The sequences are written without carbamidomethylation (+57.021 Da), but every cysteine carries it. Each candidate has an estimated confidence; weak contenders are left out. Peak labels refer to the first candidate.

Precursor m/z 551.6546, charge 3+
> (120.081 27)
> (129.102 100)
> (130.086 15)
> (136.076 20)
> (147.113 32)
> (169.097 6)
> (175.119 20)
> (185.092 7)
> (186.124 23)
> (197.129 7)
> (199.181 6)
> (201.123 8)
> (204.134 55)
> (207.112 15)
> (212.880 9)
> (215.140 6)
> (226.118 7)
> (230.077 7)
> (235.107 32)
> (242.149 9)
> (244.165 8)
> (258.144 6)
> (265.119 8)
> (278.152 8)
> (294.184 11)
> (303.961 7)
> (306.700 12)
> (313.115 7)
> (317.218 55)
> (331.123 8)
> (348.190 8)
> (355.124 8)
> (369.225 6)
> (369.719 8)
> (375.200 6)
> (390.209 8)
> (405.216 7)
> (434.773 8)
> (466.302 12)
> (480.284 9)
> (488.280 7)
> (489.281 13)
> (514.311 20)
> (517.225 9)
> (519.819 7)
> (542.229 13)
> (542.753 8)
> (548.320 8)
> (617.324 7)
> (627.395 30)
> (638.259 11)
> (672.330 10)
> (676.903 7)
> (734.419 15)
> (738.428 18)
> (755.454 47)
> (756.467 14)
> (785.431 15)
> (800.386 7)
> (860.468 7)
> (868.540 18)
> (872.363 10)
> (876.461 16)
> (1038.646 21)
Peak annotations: 129.10 -> y1-H2O+ | 130.09 -> y1-NH3+ | 147.11 -> y1+ | 169.10 -> b2-NH3+ | 186.12 -> b2+ | 244.17 -> y2+ | 258.14 -> internal TVG | 313.12 -> internal N[Deamidated]NT-H2O | 331.12 -> internal N[Deamidated]NT | 369.72 -> y6-NH3++ | 434.77 -> y7++ | 514.31 -> y4+ | 519.82 -> y9++ | 627.40 -> y5+ | 672.33 -> b7+ | 676.90 -> y12++ | 734.42 -> y13++ | 738.43 -> y6-NH3+ | 755.45 -> y6+ | 868.54 -> y7+ | 1038.65 -> y9+
Peptide: GKN[Deamidated]NTVGLIQLNRPK [probable, 85%]; GKNN[Deamidated]TVGLIQLNRPK [outside chance, 15%]
Formula: C71H125N23O22; Monoisotopic mass: 1651.9370 Da; Error: +3.0 ppm; Explained intensity: 43%; Bond coverage: 10 of 14; Protein: Enoyl-CoA hydratase, mitochondrial (ECHS1, P30084); Species: Homo sapiens; Precursor neutral mass: 1651.942 Da

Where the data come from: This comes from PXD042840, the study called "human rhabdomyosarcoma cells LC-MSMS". Biological source: Homo sapiens. Experimental condition: strain: RD cell line; EV-A71 strain H; material: cells; medium: DMEM with 2% FBS; treatment: EV-A71 infection + vehicle (PBS); dose: MOI 0.01; time: 24 h. For digestion, trypsin was used. Spectra were recorded on Q Exactive HF using HCD fragmentation.